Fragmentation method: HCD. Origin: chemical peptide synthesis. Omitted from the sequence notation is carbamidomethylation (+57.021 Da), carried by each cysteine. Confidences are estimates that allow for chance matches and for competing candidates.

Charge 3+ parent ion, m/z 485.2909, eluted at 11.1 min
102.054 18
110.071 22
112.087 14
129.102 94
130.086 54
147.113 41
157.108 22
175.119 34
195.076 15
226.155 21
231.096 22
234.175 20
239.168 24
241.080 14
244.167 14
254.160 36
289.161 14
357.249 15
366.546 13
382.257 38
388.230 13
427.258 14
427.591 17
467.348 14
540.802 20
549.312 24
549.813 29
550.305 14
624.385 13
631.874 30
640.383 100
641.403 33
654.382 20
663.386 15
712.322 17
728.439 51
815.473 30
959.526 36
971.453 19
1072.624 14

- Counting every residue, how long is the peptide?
  Residues: 13.

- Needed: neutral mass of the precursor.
  It comes to 1452.851 Da, via (m/z − 1.00728) × 3.

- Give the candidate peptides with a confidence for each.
  RPKIGSSSQRPIK
ID confidence: 99%
Also possible: none in contention

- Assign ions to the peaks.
  640.383 [y12-H2O++], 129.102 [y1-H2O], 130.086 [y1-NH3], 728.439 [y6], 147.113 [y1], 382.257 [b3], 254.160 [b2], 959.526 [y9], 641.403 [y5], 815.473 [y7], 549.813 [b10++ isotope], 549.312 [b10++], 239.168 [b4-H2O++], 226.155 [int PK], 540.802 [b10-NH3++], 654.382 [b12++], 357.249 [y3], 112.087 [imm. R-NH3], 1072.624 [y10], 624.385 [y5-NH3]

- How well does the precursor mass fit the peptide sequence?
  The calculated m/z is 485.2914, so the error is -1.1 ppm.

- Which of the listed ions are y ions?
  y1, y3, y5, y6, y7, y9 and y10.

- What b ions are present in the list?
  b2, b3, b10 and b12.